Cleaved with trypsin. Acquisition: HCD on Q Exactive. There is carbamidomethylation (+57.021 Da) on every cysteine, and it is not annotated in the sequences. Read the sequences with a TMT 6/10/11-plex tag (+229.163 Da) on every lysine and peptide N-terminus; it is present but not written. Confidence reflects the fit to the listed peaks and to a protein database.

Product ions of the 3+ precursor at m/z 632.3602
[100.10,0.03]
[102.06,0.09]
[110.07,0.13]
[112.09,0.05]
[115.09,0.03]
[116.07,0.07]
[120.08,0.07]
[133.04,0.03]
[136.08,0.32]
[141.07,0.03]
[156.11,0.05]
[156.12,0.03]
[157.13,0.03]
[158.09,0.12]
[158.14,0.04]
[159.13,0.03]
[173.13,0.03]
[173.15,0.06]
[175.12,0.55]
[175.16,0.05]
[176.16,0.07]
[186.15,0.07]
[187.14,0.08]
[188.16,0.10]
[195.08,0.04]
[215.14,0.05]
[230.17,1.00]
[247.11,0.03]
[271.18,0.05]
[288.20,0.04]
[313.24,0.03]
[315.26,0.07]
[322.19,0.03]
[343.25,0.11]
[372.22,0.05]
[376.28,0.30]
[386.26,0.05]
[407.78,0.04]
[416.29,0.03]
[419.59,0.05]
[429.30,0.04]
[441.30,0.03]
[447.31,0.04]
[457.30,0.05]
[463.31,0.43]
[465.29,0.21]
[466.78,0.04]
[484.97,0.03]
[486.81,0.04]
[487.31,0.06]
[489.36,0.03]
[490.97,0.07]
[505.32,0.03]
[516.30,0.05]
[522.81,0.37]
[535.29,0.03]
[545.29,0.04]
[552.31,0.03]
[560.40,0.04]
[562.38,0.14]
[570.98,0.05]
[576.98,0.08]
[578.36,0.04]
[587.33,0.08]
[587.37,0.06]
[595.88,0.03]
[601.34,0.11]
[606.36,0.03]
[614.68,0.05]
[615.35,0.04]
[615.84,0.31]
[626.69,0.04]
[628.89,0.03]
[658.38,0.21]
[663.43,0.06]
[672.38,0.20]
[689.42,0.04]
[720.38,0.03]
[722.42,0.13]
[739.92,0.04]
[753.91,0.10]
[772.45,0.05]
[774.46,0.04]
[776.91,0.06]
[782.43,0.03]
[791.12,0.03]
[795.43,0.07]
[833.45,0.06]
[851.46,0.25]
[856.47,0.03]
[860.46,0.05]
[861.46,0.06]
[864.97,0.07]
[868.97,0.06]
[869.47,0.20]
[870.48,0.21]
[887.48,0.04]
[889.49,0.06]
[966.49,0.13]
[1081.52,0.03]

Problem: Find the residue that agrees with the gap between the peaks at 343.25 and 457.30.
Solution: Taking the difference yields 114.05, in agreement with asparagine (N), residue mass 114.04.

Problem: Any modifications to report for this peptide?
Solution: No, none to report.

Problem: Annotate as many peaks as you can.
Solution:
102.06	immonium E
112.09	immonium R-17
136.08	immonium Y
158.09	y1-17
175.12	y1
230.17	tag ion
271.18	y2-17
288.20	y2
315.26	a1
343.25	b1
372.22	y3-17
407.78	b3^2
429.30	a2
457.30	b2
465.29	b4^2
522.81	b5^2
535.29	y4-17
552.31	y4
587.33	b6^2
615.84	b7^2
626.69	prec-17^3
672.38	b8^2
722.42	y6
753.91	b9^2
776.91	y11^2
795.43	b10-18^2
833.45	y7-18
851.46	y7
966.49	y8
1081.52	y9

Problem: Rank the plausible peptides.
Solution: LNKDDEGLYTLR (prob. 99%)

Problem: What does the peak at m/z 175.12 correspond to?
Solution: Ion y1 is the peak at m/z 175.12: the last residue (R), charge 1+.

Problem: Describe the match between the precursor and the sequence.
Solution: The computed m/z is 632.3595; the error is therefore +1.2 ppm.

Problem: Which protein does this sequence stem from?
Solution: Myomesin 2 (Myom2, Q14BI5), residues 345 to 356.